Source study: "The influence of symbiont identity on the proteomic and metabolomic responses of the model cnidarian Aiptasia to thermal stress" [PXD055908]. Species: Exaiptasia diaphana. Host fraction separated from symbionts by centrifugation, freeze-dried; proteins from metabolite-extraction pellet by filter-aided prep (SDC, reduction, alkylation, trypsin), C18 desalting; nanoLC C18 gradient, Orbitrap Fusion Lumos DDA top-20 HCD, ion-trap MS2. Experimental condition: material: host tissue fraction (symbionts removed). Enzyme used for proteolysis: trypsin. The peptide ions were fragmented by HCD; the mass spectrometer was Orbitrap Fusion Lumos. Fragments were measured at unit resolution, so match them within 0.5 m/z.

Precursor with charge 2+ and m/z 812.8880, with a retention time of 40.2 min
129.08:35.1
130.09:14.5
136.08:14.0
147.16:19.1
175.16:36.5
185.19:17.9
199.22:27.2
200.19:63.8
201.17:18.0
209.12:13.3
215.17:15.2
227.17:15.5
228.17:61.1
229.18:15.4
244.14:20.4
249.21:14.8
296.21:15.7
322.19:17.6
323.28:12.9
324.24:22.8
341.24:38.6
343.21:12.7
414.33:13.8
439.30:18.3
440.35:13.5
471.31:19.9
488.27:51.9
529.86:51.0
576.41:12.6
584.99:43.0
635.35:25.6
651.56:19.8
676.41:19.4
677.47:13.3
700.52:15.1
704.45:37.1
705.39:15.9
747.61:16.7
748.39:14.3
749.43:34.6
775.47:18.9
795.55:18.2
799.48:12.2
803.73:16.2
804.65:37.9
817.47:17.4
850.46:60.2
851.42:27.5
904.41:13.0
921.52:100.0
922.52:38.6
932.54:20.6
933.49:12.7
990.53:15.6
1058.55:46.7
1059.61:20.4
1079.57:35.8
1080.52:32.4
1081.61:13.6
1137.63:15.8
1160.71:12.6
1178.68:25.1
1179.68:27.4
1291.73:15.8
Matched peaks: 175.16 -> y1, 488.27 -> y4, 635.35 -> y5, 749.43 -> y6, 850.46 -> y7, 921.52 -> y8, 1058.55 -> y9, 529.86 -> y9(2+), 651.56 -> y11(2+), 324.24 -> b3, 439.30 -> b4, 704.45 -> b6, 775.47 -> b7, 990.53 -> b9, 1137.63 -> b10, 471.31 -> y4-NH3, 296.21 -> a3, 676.41 -> a6, 705.39 -> b6 M+1, 851.42 -> y7 M+1, 922.52 -> y8 M+1, 1059.61 -> y9 M+1
Assignment: (pyro)-QLVDQHATNFPSER
Certainty: confident, 99%
Formula: C70H105N21O24; Explained intensity: 44%; Backbone bonds with an ion: 9 of 13; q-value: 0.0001; Organism: Exaiptasia diaphana; Precursor neutral mass: 1623.761 Da; Residues whose order the peaks leave open: Q1-V3, P11-E13